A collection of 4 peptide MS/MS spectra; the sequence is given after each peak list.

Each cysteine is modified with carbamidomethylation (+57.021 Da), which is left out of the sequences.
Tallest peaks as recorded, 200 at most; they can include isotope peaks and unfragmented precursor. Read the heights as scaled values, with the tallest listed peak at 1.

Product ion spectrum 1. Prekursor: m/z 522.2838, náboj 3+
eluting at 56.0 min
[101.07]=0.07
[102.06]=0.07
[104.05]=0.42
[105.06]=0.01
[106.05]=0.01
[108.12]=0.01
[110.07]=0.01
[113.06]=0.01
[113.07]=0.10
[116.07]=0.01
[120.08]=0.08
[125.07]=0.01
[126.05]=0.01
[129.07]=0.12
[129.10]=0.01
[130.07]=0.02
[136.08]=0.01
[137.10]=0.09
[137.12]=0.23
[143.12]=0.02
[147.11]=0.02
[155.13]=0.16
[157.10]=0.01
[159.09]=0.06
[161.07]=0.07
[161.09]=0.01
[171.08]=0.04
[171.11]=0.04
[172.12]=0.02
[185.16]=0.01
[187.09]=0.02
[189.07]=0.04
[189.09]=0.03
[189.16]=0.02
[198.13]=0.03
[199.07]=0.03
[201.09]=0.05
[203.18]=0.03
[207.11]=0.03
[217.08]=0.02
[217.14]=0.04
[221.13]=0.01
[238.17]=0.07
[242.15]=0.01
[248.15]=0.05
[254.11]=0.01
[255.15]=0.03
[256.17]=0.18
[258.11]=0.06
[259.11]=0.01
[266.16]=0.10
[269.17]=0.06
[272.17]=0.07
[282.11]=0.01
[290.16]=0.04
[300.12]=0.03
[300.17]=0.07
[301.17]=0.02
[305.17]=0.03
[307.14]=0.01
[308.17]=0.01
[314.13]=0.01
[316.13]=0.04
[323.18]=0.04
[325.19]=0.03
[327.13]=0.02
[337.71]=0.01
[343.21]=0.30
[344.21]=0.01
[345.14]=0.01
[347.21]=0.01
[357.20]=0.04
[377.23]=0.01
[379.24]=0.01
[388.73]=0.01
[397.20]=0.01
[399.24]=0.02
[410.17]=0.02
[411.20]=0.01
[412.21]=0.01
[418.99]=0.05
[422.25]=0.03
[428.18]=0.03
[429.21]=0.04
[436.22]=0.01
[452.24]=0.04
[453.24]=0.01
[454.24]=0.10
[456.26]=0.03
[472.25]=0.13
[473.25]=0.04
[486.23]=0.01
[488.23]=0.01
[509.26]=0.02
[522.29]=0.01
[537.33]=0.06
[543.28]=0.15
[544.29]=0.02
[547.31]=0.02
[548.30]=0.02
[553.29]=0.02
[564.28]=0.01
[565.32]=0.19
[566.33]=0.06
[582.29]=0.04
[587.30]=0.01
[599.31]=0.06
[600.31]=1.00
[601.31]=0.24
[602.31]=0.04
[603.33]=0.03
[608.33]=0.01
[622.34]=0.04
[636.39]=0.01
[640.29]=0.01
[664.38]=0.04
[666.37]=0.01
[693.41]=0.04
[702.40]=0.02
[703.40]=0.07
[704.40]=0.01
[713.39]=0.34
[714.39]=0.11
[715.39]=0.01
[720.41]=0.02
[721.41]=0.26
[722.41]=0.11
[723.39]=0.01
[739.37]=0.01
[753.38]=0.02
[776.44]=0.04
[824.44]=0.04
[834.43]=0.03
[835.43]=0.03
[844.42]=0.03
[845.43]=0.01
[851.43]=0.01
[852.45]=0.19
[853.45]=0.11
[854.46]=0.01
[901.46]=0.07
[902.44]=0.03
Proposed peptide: K[Label:13C(6)15N(2)]EWLVGMLGAESTK[Label:13C(6)15N(2)]
Match probability: 0.99
Ions assigned:
* 155.13 = y1
* 256.17 = y2
* 343.21 = y3
* 472.25 = y4
* 543.28 = y5
* 600.31 = y6
* 713.39 = y7
* 357.20 = y7^2+
* 844.42 = y8
* 901.46 = y9
* 266.16 = b2
* 452.24 = b3
* 565.32 = b4
* 664.38 = b5
* 721.41 = b6
* 852.45 = b7
* 547.31 = b10^2+
* 137.12 = y1-H2O
* 325.19 = y3-H2O
* 454.24 = y4-H2O
* 582.29 = y6-H2O
* 248.15 = b2-H2O
* 125.07 = b2-NH3^2+
* 703.40 = b6-H2O
* 238.17 = a2
* 636.39 = a5
* 693.41 = a6
* 101.07 = int(GA-CO)
* 129.07 = int(GA)
* 129.10 = int(VG-CO)
* 143.12 = int(LG-CO)
* 157.10 = int(VG)
* 161.07 = int(GM-CO)
* 171.08 = int(ST-H2O)
* 171.11 = int(LG)
* 189.07 = int(GM)
* 189.09 = int(ST)
* 199.07 = int(ES-H2O)
* 201.09 = int(AE)
* 217.08 = int(ES)
* 242.15 = int(LGA)
* 258.11 = int(GAE)
* 272.17 = int(WL-CO)
* 300.17 = int(WL)
* 316.13 = int(EW)
* 345.14 = int(GAES)
* 399.24 = int(WLV)
* 411.20 = int(EWL-H2O)
* 429.21 = int(EWL)
* 456.26 = int(WLVG)
* 102.06 = immonium E
* 104.05 = immonium M
* 159.09 = immonium W
* 105.06 = immonium M 13C
* 259.11 = int(GAE) 13C
* 301.17 = int(WL) 13C
* 344.21 = y3 13C
* 453.24 = b3 13C
* 544.29 = y5 13C
* 566.33 = b4 13C
* 601.31 = y6 13C
* 704.40 = b6-H2O 13C
* 714.39 = y7 13C
* 715.39 = y7 13C2
* 722.41 = b6 13C
* 845.43 = y8 13C
* 853.45 = b7 13C

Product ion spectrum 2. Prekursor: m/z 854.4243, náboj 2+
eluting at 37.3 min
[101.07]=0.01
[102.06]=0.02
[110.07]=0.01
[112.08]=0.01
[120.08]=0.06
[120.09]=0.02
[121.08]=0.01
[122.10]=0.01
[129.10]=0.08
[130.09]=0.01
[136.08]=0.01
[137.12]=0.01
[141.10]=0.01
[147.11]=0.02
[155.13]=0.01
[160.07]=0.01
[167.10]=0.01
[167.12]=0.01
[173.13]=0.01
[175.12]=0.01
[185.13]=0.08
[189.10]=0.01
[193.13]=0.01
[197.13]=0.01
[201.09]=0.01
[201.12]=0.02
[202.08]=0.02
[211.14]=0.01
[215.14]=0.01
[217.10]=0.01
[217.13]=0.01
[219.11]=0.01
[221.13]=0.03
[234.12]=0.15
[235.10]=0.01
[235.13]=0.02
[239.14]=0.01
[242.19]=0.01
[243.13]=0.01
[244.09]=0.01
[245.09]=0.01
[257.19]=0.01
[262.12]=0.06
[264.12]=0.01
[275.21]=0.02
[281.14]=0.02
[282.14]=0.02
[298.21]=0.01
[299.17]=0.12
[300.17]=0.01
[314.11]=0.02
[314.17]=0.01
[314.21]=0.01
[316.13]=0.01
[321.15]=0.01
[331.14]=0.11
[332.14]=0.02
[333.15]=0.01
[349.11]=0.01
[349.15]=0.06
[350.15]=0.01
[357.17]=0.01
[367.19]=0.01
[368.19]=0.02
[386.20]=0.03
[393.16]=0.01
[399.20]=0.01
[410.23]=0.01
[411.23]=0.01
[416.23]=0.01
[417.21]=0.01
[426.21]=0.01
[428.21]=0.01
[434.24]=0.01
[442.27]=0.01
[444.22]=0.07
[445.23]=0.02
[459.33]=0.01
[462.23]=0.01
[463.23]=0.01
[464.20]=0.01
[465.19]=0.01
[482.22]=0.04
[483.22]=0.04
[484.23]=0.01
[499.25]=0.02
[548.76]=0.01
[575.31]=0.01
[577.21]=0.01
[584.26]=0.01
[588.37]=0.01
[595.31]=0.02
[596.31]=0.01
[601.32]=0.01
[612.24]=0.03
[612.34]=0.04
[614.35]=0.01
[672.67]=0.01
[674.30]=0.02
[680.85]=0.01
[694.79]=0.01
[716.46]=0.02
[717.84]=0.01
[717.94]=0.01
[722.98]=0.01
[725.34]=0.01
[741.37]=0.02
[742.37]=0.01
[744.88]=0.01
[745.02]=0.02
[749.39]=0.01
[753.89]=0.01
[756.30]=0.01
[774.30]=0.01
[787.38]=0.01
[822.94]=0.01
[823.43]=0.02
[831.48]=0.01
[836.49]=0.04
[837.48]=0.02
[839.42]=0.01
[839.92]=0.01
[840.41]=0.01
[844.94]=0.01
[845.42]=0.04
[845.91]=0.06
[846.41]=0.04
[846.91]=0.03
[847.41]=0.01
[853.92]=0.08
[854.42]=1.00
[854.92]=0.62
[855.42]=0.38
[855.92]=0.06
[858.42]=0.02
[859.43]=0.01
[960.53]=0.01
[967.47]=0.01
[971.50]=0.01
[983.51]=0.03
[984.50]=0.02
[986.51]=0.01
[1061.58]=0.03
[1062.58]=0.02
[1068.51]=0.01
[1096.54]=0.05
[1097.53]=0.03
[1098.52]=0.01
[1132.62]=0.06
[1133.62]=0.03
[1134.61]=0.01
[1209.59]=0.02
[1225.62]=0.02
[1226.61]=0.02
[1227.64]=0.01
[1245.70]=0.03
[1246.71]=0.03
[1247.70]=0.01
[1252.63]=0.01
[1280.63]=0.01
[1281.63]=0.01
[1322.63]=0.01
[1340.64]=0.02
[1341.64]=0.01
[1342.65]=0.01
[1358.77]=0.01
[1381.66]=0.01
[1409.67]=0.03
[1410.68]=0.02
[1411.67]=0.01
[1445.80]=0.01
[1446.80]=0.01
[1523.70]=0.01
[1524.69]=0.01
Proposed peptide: SNR[Label:13C(6)15N(4)]DELELELAENR[Label:13C(6)15N(4)]
Match probability: 0.99
Ions assigned:
* 185.13 = y1
* 299.17 = y2
* 428.21 = y3
* 499.25 = y4
* 612.34 = y5
* 741.37 = y6
* 983.51 = y8
* 1225.62 = y10
* 1340.64 = y11
* 753.89 = y12^2+
* 202.08 = b2
* 368.19 = b3
* 483.22 = b4
* 725.34 = b6
* 967.47 = b8
* 548.76 = b9^2+
* 1209.59 = b10
* 1280.63 = b11
* 1409.67 = b12
* 1523.70 = b13
* 167.12 = y1-H2O
* 282.14 = y2-NH3
* 482.22 = y4-NH3
* 595.31 = y5-NH3
* 1322.63 = y11-H2O
* 744.88 = y12-H2O^2+
* 1252.63 = a11
* 845.42 = parent-H2O^2+
* 845.91 = parent-NH3^2+
* 854.42 = parent^2+
* 314.17 = int(ELA)
* 102.06 = immonium E
* 300.17 = y2 13C
* 596.31 = y5-NH3 13C
* 742.37 = y6 13C
* 846.41 = parent-NH3^2+ 13C
* 846.91 = parent-NH3^2+ 13C2
* 847.41 = parent-NH3^2+ 13C3
* 854.92 = parent^2+ 13C
* 855.42 = parent^2+ 13C2
* 855.92 = parent^2+ 13C3
* 1281.63 = b11 13C
* 1341.64 = y11 13C
* 1342.65 = y11 13C2
* 1410.68 = b12 13C

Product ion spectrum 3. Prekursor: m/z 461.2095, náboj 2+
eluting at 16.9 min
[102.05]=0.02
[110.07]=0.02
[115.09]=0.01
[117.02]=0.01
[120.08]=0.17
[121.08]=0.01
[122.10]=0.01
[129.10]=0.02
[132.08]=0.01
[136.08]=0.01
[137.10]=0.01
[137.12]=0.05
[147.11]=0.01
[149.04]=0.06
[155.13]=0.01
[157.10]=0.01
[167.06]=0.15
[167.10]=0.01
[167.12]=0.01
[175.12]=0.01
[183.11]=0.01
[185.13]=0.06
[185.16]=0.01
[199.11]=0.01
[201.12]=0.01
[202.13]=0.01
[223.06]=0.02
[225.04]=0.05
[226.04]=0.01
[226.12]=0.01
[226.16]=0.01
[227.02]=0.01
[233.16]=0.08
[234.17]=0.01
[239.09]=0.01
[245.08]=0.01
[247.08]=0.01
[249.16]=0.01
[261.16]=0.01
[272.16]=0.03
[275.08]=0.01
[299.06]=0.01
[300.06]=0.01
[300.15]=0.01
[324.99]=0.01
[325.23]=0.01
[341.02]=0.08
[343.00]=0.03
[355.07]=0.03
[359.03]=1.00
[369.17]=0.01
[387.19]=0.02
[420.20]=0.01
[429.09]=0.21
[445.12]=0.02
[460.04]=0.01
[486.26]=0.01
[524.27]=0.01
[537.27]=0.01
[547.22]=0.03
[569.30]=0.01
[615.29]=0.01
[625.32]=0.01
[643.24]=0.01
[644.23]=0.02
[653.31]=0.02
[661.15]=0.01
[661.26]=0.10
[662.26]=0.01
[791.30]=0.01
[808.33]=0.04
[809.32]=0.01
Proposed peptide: LFNCSDR[Label:13C(6)15N(4)]
Match probability: 0.95
Ions assigned:
* 185.13 = y1
* 300.15 = y2
* 387.19 = y3
* 547.22 = y4
* 661.26 = y5
* 808.33 = y6
* 261.16 = b2
* 167.12 = y1-H2O
* 644.23 = y5-NH3
* 791.30 = y6-NH3
* 233.16 = a2
* 120.08 = immonium F
* 121.08 = immonium F 13C
* 234.17 = a2 13C
* 662.26 = y5 13C

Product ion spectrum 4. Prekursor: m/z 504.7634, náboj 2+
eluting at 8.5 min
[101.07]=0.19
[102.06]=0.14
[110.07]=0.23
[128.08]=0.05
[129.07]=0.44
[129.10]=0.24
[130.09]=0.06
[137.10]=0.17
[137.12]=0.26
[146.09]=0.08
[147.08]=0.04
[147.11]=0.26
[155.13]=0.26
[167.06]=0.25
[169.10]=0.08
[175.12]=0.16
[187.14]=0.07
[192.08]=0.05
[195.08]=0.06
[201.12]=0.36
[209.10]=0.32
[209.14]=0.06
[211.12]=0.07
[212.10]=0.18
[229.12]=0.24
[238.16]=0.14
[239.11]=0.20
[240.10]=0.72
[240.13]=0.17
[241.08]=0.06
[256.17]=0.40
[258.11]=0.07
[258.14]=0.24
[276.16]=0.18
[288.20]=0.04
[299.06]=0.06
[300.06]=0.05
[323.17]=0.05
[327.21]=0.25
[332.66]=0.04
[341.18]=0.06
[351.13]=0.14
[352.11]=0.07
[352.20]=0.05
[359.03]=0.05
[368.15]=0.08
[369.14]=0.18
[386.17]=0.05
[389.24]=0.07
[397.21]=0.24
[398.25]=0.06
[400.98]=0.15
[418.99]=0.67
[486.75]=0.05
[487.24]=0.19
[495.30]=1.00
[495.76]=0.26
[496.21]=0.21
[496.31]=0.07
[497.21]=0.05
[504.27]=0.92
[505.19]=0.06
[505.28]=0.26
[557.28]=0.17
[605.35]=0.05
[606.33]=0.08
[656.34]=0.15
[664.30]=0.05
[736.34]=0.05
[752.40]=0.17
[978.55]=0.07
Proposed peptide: QQEQPAATK[Label:13C(6)15N(2)]
Match probability: 0.99
Ions assigned:
* 155.13 = y1
* 256.17 = y2
* 327.21 = y3
* 398.25 = y4
* 495.30 = y5
* 752.40 = y7
* 386.17 = b3
* 137.12 = y1-H2O
* 238.16 = y2-H2O
* 605.35 = y6-H2O
* 606.33 = y6-NH3
* 239.11 = b2-H2O
* 240.10 = b2-NH3
* 368.15 = b3-H2O
* 369.14 = b3-NH3
* 496.21 = b4-H2O
* 664.30 = b6-H2O
* 101.07 = a1
* 495.76 = parent-H2O^2+
* 240.13 = int(PAA)
* 341.18 = int(PAAT)
* 102.06 = immonium E
* 497.21 = b4-H2O 13C

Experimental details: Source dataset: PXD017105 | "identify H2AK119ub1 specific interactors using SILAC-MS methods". The origin of the sample is Homo sapiens. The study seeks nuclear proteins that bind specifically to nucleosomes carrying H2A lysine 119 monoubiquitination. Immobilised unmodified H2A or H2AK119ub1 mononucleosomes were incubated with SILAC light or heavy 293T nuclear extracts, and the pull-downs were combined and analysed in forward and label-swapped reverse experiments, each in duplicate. Sample conditions: strain: HEK293T; material: nuclear extract pull-down; extract: mononucleosome pull-down, in-gel digest; bait: H2AK119ub1 mononucleosome and unmodified H2A mononucleosome mixed. Digestion: trypsin. Acquisition: HCD on Q Exactive.